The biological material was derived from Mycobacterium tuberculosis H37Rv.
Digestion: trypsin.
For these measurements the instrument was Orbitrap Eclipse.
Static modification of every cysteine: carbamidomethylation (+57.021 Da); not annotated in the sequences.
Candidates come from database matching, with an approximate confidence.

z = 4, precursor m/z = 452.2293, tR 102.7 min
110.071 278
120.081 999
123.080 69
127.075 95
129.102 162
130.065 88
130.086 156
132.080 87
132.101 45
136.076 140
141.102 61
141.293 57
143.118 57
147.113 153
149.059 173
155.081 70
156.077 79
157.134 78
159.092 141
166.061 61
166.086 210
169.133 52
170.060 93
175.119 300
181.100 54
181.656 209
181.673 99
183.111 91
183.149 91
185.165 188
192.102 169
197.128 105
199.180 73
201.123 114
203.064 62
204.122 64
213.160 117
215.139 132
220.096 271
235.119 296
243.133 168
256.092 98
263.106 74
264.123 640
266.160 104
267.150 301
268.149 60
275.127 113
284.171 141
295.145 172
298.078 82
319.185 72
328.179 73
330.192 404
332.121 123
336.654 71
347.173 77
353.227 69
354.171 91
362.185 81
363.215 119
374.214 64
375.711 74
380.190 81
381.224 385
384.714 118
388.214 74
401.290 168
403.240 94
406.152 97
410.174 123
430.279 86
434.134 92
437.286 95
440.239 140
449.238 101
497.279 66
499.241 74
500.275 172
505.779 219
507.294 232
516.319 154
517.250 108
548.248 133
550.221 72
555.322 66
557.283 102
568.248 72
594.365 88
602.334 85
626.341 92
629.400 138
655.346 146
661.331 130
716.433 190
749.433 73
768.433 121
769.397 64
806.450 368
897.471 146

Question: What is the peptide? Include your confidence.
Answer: FFDSAEVIELHHPHK
Match probability: 0.99
Alternative assignments: nothing close

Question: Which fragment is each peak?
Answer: y1+ = 147.11; y2+ = 284.17; y3+ = 381.22; y5+ = 655.35; y5++ = 328.18; y6+ = 768.43; y6++ = 384.71; y7+ = 897.47; y7++ = 449.24; y8++ = 505.78; y9++ = 555.32; b2+ = 295.15; b3+ = 410.17; b5+ = 568.25; y1-H2O+ = 129.10; y1-NH3+ = 130.09; y2-H2O+ = 266.16; y3-H2O+ = 363.22; y4-H2O+ = 500.28; y7-H2O++ = 440.24; b5-H2O+ = 550.22; a2+ = 267.15; internal ELHH = 517.25; imm H = 110.07; imm F = 120.08

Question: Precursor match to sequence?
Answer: The theoretical m/z is 452.2297, which gives an error of -0.9 ppm.